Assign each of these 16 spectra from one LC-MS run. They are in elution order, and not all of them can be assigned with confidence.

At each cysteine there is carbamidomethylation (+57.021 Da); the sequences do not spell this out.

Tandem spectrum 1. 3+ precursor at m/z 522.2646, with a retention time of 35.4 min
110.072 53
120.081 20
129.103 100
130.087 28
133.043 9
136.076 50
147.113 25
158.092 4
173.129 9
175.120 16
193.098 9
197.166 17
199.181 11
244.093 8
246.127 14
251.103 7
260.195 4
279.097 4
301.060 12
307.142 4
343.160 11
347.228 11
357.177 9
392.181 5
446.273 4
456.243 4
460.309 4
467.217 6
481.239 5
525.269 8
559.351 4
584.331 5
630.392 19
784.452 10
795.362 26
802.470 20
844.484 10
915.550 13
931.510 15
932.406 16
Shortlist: {"KIDYIHGTDEAFR": "90%"}
Monoisotopic mass: 1563.7682 Da
Explained peaks:
110.072	Imm-H
120.081	Imm-F
136.076	Imm-Y
158.092	y1-NH3
175.120	y1
392.181	int IDY
456.243	b8-NH3^2+
795.362	y7
932.406	y8
Probably co-isolated: KIIDNISLK, 2+, precursor 522.33. Ions: y1 147.113, y2 260.195, y3 347.228, b7 784.452, y7 802.470, y8 915.550

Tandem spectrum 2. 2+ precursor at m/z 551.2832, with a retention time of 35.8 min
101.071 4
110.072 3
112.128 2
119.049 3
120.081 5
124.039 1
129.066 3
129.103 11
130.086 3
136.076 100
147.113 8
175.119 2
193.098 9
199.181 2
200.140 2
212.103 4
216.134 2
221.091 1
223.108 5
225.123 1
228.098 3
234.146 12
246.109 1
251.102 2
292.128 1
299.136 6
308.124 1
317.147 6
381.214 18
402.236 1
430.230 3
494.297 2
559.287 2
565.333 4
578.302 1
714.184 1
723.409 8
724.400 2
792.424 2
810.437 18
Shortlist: {"AGYSGTAIFSK": "99%"}
Monoisotopic mass: 1100.5502 Da
Explained peaks:
101.071	a2
120.081	Imm-F
129.066	b2
129.103	y1-H2O
130.086	y1-NH3
136.076	Imm-Y
147.113	y1
193.098	int GY-CO
216.134	y2-H2O
221.091	int GY
223.108	int YS-CO
228.098	int SGT-H2O
234.146	y2
246.109	int SGT
251.102	int YS
292.128	b3
308.124	int GYS
317.147	int SGTA
381.214	y3
494.297	y4
565.333	y5
723.409	y7
792.424	y8-H2O
810.437	y8

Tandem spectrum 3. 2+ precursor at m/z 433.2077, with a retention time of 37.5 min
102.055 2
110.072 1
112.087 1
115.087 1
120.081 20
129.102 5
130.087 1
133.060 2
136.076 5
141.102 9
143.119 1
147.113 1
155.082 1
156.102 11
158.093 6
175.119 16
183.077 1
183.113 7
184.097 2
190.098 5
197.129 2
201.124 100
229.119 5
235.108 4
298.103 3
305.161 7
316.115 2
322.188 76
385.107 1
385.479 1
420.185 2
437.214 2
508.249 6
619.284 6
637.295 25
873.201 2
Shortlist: {"DIEADFR": "99%"}
Monoisotopic mass: 864.3977 Da
Explained peaks:
102.055	Imm-E
112.087	Imm-R-NH3
120.081	Imm-F
158.093	y1-NH3
175.119	y1
201.124	a2
229.119	b2
298.103	int EAD-H2O
305.161	y2-NH3
316.115	int EAD
322.188	y2
420.185	y3-NH3
437.214	y3
508.249	y4
619.284	y5-H2O
637.295	y5

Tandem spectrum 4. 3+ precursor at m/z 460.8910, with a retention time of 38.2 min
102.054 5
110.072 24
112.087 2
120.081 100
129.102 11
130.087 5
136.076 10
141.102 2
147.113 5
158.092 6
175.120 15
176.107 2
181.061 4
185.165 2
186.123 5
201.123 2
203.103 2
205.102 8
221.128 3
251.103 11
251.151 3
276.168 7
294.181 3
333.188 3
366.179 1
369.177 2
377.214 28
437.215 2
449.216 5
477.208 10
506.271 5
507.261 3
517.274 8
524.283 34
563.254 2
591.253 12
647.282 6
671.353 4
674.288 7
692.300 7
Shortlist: {"EDLHNTFFTTR": "99%"}
Monoisotopic mass: 1379.6470 Da
Explained peaks:
102.054	a1
110.072	Imm-H
112.087	Imm-R-NH3
120.081	Imm-F
158.092	y1-NH3
175.120	y1
203.103	int TT
251.151	int LH
276.168	y2
366.179	int DLH
377.214	y3
477.208	b4-H2O
506.271	y4-H2O
507.261	y4-NH3
524.283	y4
591.253	b5-H2O
671.353	y5
692.300	b6-H2O

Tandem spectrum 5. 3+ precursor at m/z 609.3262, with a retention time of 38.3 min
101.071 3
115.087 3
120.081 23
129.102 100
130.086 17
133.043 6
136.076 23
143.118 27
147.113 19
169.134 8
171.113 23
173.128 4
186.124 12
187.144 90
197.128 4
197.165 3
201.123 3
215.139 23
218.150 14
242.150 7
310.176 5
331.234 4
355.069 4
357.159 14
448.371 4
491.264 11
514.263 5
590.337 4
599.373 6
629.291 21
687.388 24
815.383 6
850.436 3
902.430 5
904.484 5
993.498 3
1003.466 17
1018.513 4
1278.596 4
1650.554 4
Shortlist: {"KIEESGFGKYPVCIAK": "90%"}
Monoisotopic mass: 1824.9444 Da
Explained peaks:
120.081	Imm-F
129.102	y1-H2O
130.086	y1-NH3
133.043	Imm-C(cam)
136.076	Imm-Y
147.113	y1
201.123	y2-NH3
218.150	y2
331.234	y3
357.159	int PVC
491.264	y4
590.337	y5
687.388	y6

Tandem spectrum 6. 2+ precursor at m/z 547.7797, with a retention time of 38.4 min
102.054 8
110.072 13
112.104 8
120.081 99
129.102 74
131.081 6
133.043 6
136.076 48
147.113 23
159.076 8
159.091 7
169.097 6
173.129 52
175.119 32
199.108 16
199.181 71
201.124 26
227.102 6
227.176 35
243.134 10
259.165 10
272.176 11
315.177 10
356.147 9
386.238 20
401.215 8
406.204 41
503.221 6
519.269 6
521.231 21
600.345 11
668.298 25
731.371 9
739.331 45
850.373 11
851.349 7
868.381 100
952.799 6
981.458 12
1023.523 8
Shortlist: {"ILEAFDSSGR": "99%"}
Monoisotopic mass: 1093.5404 Da
Explained peaks:
102.054	Imm-E
120.081	Imm-F
175.119	y1
199.181	a2
227.176	b2
243.134	int LE
406.204	y4
503.221	y5-H2O
521.231	y5
668.298	y6
739.331	y7
850.373	y8-H2O
851.349	y8-NH3
868.381	y8
981.458	y9

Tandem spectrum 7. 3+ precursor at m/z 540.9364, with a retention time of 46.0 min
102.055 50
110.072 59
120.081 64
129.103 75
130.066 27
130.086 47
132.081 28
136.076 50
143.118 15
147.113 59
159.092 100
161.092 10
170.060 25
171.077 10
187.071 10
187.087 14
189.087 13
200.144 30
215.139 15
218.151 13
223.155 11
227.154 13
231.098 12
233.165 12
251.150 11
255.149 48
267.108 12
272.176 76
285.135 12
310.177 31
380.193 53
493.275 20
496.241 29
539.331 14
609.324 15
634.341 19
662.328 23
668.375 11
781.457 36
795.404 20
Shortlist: {"TPHFGLETEIGEYK": "90%"}
Monoisotopic mass: 1619.7831 Da
Explained peaks:
102.055	Imm-E
110.072	Imm-H
120.081	Imm-F
129.103	y1-H2O
130.086	y1-NH3
136.076	Imm-Y
147.113	y1
310.177	y2
496.241	y4
609.324	y5

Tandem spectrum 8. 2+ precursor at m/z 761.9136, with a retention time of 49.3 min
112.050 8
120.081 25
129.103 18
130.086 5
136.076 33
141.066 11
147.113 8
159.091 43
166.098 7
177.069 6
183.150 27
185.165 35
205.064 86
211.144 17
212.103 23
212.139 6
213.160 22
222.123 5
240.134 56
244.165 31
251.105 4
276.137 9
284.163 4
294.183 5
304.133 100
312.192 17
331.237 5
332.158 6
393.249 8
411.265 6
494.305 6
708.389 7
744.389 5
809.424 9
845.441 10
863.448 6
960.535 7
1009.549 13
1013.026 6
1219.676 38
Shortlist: {"M(ox)GVPITVTSYTLPK": "90%"}
Monoisotopic mass: 1521.8113 Da
Explained peaks:
129.103	y1-H2O
130.086	y1-NH3
136.076	Imm-Y
141.066	b2-CH4SO
147.113	y1
177.069	a2
183.150	int PI-CO
205.064	b2
211.144	int PI
240.134	b3-CH4SO
244.165	y2
276.137	a3
294.183	int PIT-H2O
304.133	b3
312.192	int PIT
708.389	y6
1009.549	y9
1219.676	y11

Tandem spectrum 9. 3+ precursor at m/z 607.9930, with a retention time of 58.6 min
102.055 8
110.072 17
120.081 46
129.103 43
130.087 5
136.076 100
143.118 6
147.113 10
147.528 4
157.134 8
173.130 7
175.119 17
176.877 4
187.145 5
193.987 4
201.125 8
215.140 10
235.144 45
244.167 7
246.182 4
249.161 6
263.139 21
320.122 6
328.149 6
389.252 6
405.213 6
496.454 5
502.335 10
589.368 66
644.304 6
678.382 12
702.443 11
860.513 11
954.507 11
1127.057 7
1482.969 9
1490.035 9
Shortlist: {"TKPETEFESAISILTR": "90%"}
Monoisotopic mass: 1820.9520 Da
Explained peaks:
102.055	Imm-E
120.081	Imm-F
175.119	y1
328.149	int PET
389.252	y3
502.335	y4
589.368	y5
702.443	y6
860.513	y8

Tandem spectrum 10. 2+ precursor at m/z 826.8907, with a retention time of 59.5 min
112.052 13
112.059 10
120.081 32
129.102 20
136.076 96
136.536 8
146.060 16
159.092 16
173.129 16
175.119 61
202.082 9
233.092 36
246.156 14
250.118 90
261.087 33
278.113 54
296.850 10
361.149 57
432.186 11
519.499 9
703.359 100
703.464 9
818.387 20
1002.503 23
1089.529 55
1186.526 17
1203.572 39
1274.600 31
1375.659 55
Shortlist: {"NYTANSALDFFYAR": "99%"}
Monoisotopic mass: 1651.7631 Da
Explained peaks:
120.081	Imm-F
136.076	Imm-Y
175.119	y1
202.082	int NS
246.156	y2
250.118	a2
261.087	b2-NH3
278.113	b2
361.149	b3-H2O
432.186	b4-H2O
703.359	y5
818.387	y6
1002.503	y8
1089.529	y9
1203.572	y10
1274.600	y11
1375.659	y12

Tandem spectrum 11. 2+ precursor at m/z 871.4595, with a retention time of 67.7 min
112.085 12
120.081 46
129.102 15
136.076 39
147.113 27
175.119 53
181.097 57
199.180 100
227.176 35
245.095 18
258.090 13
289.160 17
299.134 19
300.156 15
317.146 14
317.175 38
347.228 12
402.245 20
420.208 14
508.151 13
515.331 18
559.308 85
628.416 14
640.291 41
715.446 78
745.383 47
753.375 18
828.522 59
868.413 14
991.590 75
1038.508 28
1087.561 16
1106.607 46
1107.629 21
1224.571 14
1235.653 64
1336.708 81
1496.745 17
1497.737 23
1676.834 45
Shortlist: {"LLEGLENLDWPDSIK": "90%"}
Monoisotopic mass: 1740.8934 Da
Explained peaks:
129.102	y1-H2O
147.113	y1
199.180	a2
227.176	b2
300.156	int LEG
347.228	y3
559.308	y5
745.383	y6
Probably co-isolated: M(ox)PCTEDYLSLILNR, 2+, precursor 870.92. Ions: y1 175.119, b2 245.095, y2 289.160, y3 402.245, y4 515.331, y5 628.416, y6 715.446, y8 991.590, y11 1336.708, y12 1496.745

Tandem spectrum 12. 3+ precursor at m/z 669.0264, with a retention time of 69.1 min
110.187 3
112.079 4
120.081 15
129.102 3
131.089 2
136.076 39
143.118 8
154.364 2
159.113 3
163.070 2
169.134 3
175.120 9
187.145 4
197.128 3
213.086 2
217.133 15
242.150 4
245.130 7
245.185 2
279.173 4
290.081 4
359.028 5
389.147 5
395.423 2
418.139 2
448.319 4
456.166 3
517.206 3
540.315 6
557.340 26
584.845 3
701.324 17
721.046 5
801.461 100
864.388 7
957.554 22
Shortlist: {"CEVQLAYAIGVPFPVSVR": "99%"}
Monoisotopic mass: 2004.0503 Da
Explained peaks:
120.081	Imm-F
136.076	Imm-Y
169.134	int VP-CO
175.120	y1
197.128	int VP
217.133	int PF-CO
242.150	int QL
245.130	int PF
279.173	y5^2+
290.081	b2
389.147	b3
517.206	b4
540.315	y5-NH3
557.340	y5
701.324	b6
801.461	y7
864.388	b7
957.554	y9

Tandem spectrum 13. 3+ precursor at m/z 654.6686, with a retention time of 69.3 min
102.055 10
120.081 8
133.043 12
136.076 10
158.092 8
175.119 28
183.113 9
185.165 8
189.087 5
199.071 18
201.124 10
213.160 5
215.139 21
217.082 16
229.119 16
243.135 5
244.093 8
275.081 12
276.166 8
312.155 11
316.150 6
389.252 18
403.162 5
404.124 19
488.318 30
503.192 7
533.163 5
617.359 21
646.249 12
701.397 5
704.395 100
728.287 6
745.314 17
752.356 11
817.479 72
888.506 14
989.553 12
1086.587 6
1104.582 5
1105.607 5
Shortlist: {"LECNEVLDTALSEVLTR": "99%"}
Monoisotopic mass: 1960.9776 Da
Explained peaks:
102.055	Imm-E
133.043	Imm-C(cam)
158.092	y1-NH3
175.119	y1
183.113	int LS-H2O
185.165	int VL-CO
189.087	int DT-CO
199.071	int DT-H2O
201.124	int LS
213.160	int VL
215.139	a2
217.082	int DT
229.119	int EV
243.135	b2
244.093	int NE
275.081	int CN
276.166	y2
316.150	int SEV
389.252	y3
403.162	b3
404.124	int ECN
488.318	y4
503.192	int CNEV
533.163	int ECNE
617.359	y5
646.249	b5
704.395	y6
728.287	b6-NH3
745.314	b6
817.479	y7
888.506	y8
989.553	y9
1086.587	y10-H2O
1104.582	y10

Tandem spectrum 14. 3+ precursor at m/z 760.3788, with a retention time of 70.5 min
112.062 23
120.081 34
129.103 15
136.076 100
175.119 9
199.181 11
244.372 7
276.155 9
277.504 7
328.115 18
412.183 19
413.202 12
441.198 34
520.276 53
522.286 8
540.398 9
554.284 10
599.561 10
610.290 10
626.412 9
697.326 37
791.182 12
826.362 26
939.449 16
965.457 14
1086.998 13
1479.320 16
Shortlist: {"DPDIIPQADYIVLESTYGNR": "90%"}
Monoisotopic mass: 2278.1117 Da
Explained peaks:
136.076	Imm-Y
175.119	y1
328.115	b3
412.183	int PQAD
413.202	a4
441.198	b4
554.284	b5
610.290	y5
697.326	y6
826.362	y7
939.449	y8
965.457	b9

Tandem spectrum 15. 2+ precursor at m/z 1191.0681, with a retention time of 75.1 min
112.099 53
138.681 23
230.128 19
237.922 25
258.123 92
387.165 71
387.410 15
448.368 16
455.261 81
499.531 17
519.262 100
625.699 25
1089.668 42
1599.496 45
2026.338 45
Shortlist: {"AWEILAEDAPMYIMDIPQM(ox)K": "60%", "none of these": "40%"}
Explained peaks:
230.128	a2
258.123	b2
387.165	b3
455.261	y4-CH4SO
519.262	y4

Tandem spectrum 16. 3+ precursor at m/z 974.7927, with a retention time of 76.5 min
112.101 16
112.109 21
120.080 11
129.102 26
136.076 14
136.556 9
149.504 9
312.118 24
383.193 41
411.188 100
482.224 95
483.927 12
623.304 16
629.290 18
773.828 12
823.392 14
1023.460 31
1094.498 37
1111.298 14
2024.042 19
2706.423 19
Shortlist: {"(pyro)-QEAVAFAESIKEDAQDIAAEAEYNQAK": "90%"}
Monoisotopic mass: 2921.3567 Da
Explained peaks:
120.080	Imm-F
129.102	y1-H2O
136.076	Imm-Y
312.118	b3
383.193	a4
411.188	b4
482.224	b5
623.304	y5
629.290	b6
823.392	y7
1023.460	y9
1094.498	y10

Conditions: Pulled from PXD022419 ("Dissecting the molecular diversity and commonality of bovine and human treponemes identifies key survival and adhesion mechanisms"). The sample: organism: Treponema pedis; material: cell pellet. Cleaved with trypsin. Instrument used: Q Exactive.